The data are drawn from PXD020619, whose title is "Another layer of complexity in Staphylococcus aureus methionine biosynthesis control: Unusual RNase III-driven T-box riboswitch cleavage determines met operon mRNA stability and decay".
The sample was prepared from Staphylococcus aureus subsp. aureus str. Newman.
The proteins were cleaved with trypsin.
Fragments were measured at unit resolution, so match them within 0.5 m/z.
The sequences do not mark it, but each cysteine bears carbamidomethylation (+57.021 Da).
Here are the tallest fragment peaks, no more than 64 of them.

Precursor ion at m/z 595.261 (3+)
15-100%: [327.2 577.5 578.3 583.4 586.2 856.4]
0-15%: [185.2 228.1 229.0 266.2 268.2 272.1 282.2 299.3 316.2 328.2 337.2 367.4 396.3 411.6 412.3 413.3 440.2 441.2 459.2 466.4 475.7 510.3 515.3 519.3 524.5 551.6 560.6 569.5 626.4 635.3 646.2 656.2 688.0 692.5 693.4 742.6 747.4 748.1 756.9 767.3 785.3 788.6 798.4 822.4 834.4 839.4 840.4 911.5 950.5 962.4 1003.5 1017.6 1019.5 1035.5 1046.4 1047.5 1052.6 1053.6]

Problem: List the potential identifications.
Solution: AHAHEFEQSTMNESR(+10)
Conf.: 99%
Next best: -

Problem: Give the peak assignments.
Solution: b8 2+ at 475.7, b9-H2O at 1019.5, y5 at 646.2, y4 at 515.3, b9 2+ at 519.3, y6 at 747.4, y7 at 834.4, y2 at 272.1, b12 2+ at 692.5, y13 2+ at 788.6, b11 2+ at 635.3, b13 2+ at 756.9, y8 at 962.4, b8 at 950.5, b7 at 822.4

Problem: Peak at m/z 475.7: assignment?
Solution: m/z 475.7 represents b8 2+, namely the first 8 residues (AHAHEFEQ), charge 2+.

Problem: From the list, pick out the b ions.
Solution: b7, b8, b9, b11, b12 and b13.

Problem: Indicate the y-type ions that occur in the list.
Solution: y2, y4, y5, y6, y7, y8 and y13.